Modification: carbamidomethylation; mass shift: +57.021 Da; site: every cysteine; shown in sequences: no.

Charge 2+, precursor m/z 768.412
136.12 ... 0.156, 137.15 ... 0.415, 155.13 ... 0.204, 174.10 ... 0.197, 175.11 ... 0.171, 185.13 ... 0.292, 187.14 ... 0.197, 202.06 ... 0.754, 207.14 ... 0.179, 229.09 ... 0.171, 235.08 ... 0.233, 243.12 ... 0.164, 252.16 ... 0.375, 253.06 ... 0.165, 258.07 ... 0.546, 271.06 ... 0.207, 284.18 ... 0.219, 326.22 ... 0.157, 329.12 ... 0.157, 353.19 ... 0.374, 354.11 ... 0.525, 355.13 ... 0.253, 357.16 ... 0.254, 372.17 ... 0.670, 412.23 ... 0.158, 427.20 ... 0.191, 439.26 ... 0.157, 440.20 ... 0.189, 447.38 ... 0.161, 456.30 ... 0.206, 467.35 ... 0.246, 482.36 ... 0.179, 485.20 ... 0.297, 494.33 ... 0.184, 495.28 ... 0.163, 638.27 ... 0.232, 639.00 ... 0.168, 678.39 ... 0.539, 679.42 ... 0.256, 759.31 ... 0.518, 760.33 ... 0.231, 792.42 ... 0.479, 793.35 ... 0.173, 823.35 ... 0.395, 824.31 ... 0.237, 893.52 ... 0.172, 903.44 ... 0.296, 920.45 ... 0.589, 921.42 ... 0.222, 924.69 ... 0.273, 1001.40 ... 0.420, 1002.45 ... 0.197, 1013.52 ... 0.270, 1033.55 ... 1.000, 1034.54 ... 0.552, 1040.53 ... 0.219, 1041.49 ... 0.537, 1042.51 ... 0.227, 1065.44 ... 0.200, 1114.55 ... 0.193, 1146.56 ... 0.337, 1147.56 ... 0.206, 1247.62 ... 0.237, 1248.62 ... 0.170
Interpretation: NSSTIIQNPVETPK(+8)
P(correct): 0.99
PTMs: a heavy SILAC label on K14
Matched intensity: 52%
Source protein: Coilin (COIL, P38432)
Measured neutral mass: 1534.809 Da
Order not shown by the fragments: N1-S2, P9-V10
Assignments:
136.12 ... 0.156 (n/a), 137.15 ... 0.415 (y1-H2O), 155.13 ... 0.204 (y1), 174.10 ... 0.197 (a2), 175.11 ... 0.171 (n/a), 185.13 ... 0.292 (b2-NH3), 187.14 ... 0.197 (n/a), 202.06 ... 0.754 (b2), 207.14 ... 0.179 (n/a), 229.09 ... 0.171 (n/a), 235.08 ... 0.233 (y2-NH3), 243.12 ... 0.164 (n/a), 252.16 ... 0.375 (y2), 253.06 ... 0.165 (n/a), 258.07 ... 0.546 (n/a), 271.06 ... 0.207 (b3-H2O), 284.18 ... 0.219 (n/a), 326.22 ... 0.157 (n/a), 329.12 ... 0.157 (n/a), 353.19 ... 0.374 (y3), 354.11 ... 0.525 (n/a), 355.13 ... 0.253 (n/a), 357.16 ... 0.254 (n/a), 372.17 ... 0.670 (b4-H2O), 412.23 ... 0.158 (n/a), 427.20 ... 0.191 (n/a), 439.26 ... 0.157 (n/a), 440.20 ... 0.189 (n/a), 447.38 ... 0.161 (n/a), 456.30 ... 0.206 (n/a), 467.35 ... 0.246 (n/a), 482.36 ... 0.179 (y4), 485.20 ... 0.297 (b5-H2O), 494.33 ... 0.184 (n/a), 495.28 ... 0.163 (n/a), 638.27 ... 0.232 (n/a), 639.00 ... 0.168 (n/a), 678.39 ... 0.539 (y6), 679.42 ... 0.256 (y6+i), 759.31 ... 0.518 (precursor-H2O^2), 760.33 ... 0.231 (n/a), 792.42 ... 0.479 (y7), 793.35 ... 0.173 (y7+i), 823.35 ... 0.395 (n/a), 824.31 ... 0.237 (n/a), 893.52 ... 0.172 (n/a), 903.44 ... 0.296 (y8-NH3), 920.45 ... 0.589 (y8), 921.42 ... 0.222 (y8+i), 924.69 ... 0.273 (n/a), 1001.40 ... 0.420 (n/a), 1002.45 ... 0.197 (n/a), 1013.52 ... 0.270 (n/a), 1033.55 ... 1.000 (y9), 1034.54 ... 0.552 (y9+i), 1040.53 ... 0.219 (n/a), 1041.49 ... 0.537 (n/a), 1042.51 ... 0.227 (n/a), 1065.44 ... 0.200 (n/a), 1114.55 ... 0.193 (n/a), 1146.56 ... 0.337 (y10), 1147.56 ... 0.206 (y10+i), 1247.62 ... 0.237 (y11), 1248.62 ... 0.170 (y11+i)

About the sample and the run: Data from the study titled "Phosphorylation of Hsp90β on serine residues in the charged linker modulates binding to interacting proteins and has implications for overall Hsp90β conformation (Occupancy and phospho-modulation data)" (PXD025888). Sample source (organism): Homo sapiens. Spectra from Orbitrap Fusion. Fragments were measured at unit resolution, so match them within 0.5 m/z.